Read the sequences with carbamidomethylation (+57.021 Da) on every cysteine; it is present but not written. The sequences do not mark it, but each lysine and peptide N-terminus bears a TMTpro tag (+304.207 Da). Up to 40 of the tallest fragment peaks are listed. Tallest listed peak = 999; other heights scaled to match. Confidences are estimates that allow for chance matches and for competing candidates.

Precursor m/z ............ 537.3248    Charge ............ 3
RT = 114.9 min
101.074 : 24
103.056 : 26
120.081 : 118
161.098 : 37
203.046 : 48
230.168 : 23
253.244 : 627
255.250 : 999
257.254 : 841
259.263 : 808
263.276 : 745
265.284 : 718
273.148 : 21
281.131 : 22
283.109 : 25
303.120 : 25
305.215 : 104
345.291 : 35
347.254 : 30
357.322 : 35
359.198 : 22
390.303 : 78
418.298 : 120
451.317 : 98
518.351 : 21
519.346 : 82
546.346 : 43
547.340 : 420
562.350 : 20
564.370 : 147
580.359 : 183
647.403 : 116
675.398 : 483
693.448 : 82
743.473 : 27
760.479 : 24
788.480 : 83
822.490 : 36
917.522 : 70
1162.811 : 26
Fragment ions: intact tag at 305.215 | a1+ at 390.303 | b1+ at 418.298 | y1+ at 451.317 | a2+ at 519.346 | b2+ at 547.340 | y2-H2O+ at 562.350 | y2+ at 580.359 | a3+ at 647.403 | b3+ at 675.398 | y3+ at 693.448 | b4+ at 788.480 | y4+ at 822.490 | b5+ at 917.522
Sequence: LEQLELEK (0.99)
Modifications: only the fixed ones; Molecular formula: C60[13C]14H126N12[15N]4O22; Precursor mass error: -3.6 ppm; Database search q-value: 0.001; Taxon: Cricetulus griseus; Precursor neutral mass: 1608.953 Da

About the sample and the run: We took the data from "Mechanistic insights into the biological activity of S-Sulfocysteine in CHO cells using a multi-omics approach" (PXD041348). The material is from Cricetulus griseus. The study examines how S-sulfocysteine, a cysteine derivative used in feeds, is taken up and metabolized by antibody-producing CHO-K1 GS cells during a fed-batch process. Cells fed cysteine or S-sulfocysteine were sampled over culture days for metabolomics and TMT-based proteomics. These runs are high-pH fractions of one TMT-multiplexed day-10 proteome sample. Sample conditions: run type: fraction series; strain: CHO-K1 GS; material: cells; extract: tryptic peptides, high pH reversed-phase fraction; fraction: fraction 2. Cleaved with trypsin. Note that the instrument was timsTOF Pro.